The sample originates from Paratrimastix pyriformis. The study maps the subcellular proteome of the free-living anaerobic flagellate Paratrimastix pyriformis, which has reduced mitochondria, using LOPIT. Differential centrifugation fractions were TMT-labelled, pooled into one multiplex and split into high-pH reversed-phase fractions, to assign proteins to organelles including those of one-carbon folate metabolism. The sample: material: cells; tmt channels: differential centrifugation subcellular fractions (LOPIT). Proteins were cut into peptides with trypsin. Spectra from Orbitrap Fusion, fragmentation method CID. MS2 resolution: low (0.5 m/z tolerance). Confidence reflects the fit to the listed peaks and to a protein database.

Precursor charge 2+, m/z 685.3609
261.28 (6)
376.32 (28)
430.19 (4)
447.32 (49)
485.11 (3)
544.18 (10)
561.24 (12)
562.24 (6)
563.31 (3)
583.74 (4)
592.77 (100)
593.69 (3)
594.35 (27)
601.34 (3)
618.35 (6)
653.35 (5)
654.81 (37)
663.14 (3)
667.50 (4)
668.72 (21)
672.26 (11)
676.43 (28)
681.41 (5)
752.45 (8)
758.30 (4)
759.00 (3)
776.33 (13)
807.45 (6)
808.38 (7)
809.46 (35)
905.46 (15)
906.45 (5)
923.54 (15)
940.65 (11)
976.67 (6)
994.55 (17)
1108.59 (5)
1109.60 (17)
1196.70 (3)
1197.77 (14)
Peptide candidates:
* ANPFMGASFAK[TMT6plex] [0.99]
Chemical formula: C60[13C]4H97N14[15N]O16S; Calculated mass: 1368.7063 Da; Organism: Paratrimastix pyriformis; Neutral mass: 1368.707 Da
Assigned peaks:
  376.32 y1 +K[TMT6plex]
  447.32 y2 +A
  594.35 y3 +F
  681.41 y4 +S
  752.45 y5 +A
  809.46 y6 +G
  940.65 y7 +M
  592.77 y9++ +PF
  430.19 b4
  561.24 b5 +M
  618.35 b6 +G
  776.33 b8 +AS
  994.55 b10 +FA
  601.34 b6-NH3
  672.26 b7-NH3
  758.30 b8-H2O
  905.46 b9-H2O
  544.18 b5-NH3 or y8++
  923.54 y7-NH3 or b9
  676.43 precursor-H2O++
  562.24 b5 iso1